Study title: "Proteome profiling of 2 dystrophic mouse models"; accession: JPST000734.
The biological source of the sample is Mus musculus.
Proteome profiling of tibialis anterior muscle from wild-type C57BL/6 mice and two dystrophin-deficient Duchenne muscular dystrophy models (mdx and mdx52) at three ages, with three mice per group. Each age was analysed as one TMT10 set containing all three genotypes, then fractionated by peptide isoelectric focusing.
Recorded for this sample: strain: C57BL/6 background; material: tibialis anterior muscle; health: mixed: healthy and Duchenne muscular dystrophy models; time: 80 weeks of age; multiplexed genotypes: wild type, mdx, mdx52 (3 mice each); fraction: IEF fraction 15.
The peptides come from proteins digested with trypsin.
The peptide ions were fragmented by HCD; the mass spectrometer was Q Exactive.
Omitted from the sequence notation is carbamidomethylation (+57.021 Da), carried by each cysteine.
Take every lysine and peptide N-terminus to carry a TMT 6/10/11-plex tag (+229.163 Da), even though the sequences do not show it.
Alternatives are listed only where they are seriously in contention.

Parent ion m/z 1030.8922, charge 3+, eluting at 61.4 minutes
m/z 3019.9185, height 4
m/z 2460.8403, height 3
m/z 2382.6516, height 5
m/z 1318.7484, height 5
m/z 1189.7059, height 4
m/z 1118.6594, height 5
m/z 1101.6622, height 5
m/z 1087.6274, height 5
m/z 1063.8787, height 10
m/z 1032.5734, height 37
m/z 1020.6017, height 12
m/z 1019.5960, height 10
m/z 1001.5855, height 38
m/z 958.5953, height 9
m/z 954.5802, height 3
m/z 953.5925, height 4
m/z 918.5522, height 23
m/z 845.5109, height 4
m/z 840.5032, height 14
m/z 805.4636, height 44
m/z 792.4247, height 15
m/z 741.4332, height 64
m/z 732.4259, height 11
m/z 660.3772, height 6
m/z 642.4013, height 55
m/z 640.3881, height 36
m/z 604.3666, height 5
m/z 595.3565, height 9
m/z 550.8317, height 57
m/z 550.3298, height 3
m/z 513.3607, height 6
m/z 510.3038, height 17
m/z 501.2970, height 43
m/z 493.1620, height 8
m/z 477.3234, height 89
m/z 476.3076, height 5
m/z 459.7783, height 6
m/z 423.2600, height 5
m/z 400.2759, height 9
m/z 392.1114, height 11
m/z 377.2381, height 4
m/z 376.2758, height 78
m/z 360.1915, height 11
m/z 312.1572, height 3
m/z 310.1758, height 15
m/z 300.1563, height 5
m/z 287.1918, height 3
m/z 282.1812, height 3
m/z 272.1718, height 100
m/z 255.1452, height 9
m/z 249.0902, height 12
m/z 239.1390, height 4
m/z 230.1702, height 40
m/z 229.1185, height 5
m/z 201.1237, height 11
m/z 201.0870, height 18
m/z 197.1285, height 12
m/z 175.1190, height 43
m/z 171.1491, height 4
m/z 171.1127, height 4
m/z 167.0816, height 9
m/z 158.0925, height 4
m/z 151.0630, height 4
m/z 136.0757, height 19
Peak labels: 376.2758: y1 +K; 477.3234: y2 +T; 640.3881: y3 +Y; 741.4332: y4 +T; 840.5032: y5 +V; 953.5925: y6 +L; 287.1918: b1 +G; 400.2759: b2 +I; 513.3607: b3 +L; 642.4013: b4 +E; 805.4636: b5 +Y; 918.5522: b6 +L; 1019.5960: b7 +T; 1118.6594: b8 +V; 1189.7059: b9 +A; 1318.7484: b10 +E; 1001.5855: b7-H2O; 171.1127: internal VA; 201.0870: internal AE; 201.1237: internal TV; 229.1185: internal EV; 249.0902: internal TM[Oxidation]; 300.1563: internal VAE; 392.1114: internal M[Oxidation]ED; 493.1620: internal TM[Oxidation]ED; 136.0757: immonium Y; 230.1702: whole tag; 1020.6017: b7 isotope
Rank 1: GILEYLTVAEVVETM[Oxidation]EDLVTYTK
ID confidence: 99%
Calculated mass: 3089.6500 Da | Intensity explained: 56% | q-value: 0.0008 | Neutral mass: 3089.655 Da